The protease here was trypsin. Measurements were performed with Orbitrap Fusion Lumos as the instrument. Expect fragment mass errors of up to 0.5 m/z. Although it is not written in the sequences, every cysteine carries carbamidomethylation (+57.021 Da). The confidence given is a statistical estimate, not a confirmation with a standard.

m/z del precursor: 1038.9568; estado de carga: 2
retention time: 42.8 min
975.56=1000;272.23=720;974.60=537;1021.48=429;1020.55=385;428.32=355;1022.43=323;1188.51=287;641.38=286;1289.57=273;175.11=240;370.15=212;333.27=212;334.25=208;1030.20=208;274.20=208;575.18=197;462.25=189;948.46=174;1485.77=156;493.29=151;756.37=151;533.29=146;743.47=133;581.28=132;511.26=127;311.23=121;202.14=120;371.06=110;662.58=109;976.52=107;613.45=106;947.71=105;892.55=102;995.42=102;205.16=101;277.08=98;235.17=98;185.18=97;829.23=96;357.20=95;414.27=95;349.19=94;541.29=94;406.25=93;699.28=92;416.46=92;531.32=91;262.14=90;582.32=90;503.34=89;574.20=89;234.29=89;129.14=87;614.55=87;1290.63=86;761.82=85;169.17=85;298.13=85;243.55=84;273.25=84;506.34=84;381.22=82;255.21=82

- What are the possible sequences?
  GM(+15.99)GESNPVTGNTCDNVK(+27.99)PR - 90%

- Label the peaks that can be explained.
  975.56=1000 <?>;272.23=720 <y2>;974.60=537 <?>;1021.48=429 <?>;1020.55=385 <?>;428.32=355 <y3>;1022.43=323 <?>;1188.51=287 <y10>;641.38=286 <y5>;1289.57=273 <y11>;175.11=240 <y1>;370.15=212 <?>;333.27=212 <?>;334.25=208 <?>;1030.20=208 <precursor-18^2+>;274.20=208 <?>;575.18=197 <b6-17>;462.25=189 <?>;948.46=174 <?>;1485.77=156 <y13>;493.29=151 <?>;756.37=151 <y6>;533.29=146 <?>;743.47=133 <y13^2+>;581.28=132 <?>;511.26=127 <?>;311.23=121 <?>;202.14=120 <?>;371.06=110 <?>;662.58=109 <?>;976.52=107 <?>;613.45=106 <?>;947.71=105 <?>;892.55=102 <?>;995.42=102 <?>;205.16=101 <b2>;277.08=98 <?>;235.17=98 <?>;185.18=97 <?>;829.23=96 <?>;357.20=95 <?>;414.27=95 <?>;349.19=94 <?>;541.29=94 <?>;406.25=93 <?>;699.28=92 <?>;416.46=92 <?>;531.32=91 <?>;262.14=90 <b3>;582.32=90 <?>;503.34=89 <?>;574.20=89 <b6-18>;234.29=89 <?>;129.14=87 <?>;614.55=87 <?>;1290.63=86 <y11 iso1>;761.82=85 <?>;169.17=85 <?>;298.13=85 <?>;243.55=84 <?>;273.25=84 <?>;506.34=84 <?>;381.22=82 <?>;255.21=82 <?>

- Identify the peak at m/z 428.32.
  m/z 428.32 is y3: the last 3 residues (KPR), charge 1+.